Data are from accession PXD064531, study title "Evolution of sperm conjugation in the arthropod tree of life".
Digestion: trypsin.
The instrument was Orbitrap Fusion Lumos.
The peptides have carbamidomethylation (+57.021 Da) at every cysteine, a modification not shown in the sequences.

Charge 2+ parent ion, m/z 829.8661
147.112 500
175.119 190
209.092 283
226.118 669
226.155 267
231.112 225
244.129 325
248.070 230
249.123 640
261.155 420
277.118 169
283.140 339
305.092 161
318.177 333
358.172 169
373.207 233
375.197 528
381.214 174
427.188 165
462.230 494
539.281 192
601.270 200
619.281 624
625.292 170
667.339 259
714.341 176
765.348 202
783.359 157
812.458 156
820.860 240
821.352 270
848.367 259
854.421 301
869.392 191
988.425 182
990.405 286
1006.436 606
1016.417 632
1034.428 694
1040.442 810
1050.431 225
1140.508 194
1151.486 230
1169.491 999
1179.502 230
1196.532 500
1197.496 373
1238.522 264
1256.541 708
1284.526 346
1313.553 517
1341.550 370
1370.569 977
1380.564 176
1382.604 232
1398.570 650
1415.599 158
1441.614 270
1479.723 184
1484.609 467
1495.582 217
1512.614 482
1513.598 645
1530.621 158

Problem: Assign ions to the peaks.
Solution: y(1) +K = 147.112, y(2) +N = 261.155, y(3) +G = 318.177, y(4) +G = 375.197, y(5) +S = 462.230, y(6) +Y = 625.292, y(8) +GT = 783.359, y(10) +PC = 1040.442, y(13) +ADR = 1382.604, y(14)^2+ +F = 765.348, b(2) +EF = 277.118, b(5) +ADR = 619.281, b(9) = 1034.428, b(10) +Y = 1197.496, b(11) +S = 1284.526, b(12) +G = 1341.550, b(13) +G = 1398.570, b(14) +N = 1512.614, y(2)-NH3 = 244.129, y(4)-NH3 = 358.172, b(5)-H2O = 601.270, b(9)-H2O = 1016.417, b(13)-H2O = 1380.564, b(14)-NH3 = 1495.582, a(2) = 249.123, a(9) = 1006.436, a(11) = 1256.541, a(12) = 1313.553, a(13) = 1370.569, a(14) = 1484.609, parent-H2O^2+ = 820.860, parent-NH3^2+ = 821.352

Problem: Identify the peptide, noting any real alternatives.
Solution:
* EFADRPCGTYSGGNK (near certain, 99%)

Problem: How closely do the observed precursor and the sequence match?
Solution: Compared with the calculated m/z (829.8650), the error amounts to +1.3 ppm.

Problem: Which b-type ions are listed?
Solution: b2, b5, b9, b10, b11, b12, b13 and b14.